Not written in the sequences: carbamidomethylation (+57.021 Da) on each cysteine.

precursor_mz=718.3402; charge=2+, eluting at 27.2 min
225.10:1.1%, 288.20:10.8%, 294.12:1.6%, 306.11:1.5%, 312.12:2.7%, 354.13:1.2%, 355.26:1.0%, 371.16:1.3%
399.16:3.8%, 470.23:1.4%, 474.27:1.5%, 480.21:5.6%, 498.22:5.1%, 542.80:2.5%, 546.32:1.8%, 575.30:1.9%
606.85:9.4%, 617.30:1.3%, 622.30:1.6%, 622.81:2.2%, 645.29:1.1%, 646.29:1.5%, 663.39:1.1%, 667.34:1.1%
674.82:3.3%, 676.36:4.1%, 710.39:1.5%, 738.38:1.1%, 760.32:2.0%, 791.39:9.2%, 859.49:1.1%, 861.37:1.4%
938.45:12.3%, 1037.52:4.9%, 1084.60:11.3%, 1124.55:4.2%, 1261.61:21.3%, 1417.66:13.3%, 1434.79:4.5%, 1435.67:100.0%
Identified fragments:
288.20  y2 +LR
474.27  y4 +AD
575.30  y5 +T
676.36  y6 +T
791.39  y7 +D
938.45  y8 +F
1037.52  y9 +V
1124.55  y10 +S
1261.61  y11 +H
674.82  y12++ +S
312.12  b3 +SSH
399.16  b4 +S
498.22  b5 +V
645.29  b6 +F
760.32  b7 +D
861.37  b8 +T
622.30  y11-H2O++
622.81  y11-NH3++
294.12  b3-H2O
480.21  b5-H2O
371.16  a4
617.30  a6
1435.67  p
Candidate: SSHSVFDTTADLR
Confidence: very strong, 99%
Modified residues: none; Error: -5.6 ppm; Share of listed intensity explained: 78%; Cleavages seen: 10 of 12

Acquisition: Digestion of the proteins employed trypsin.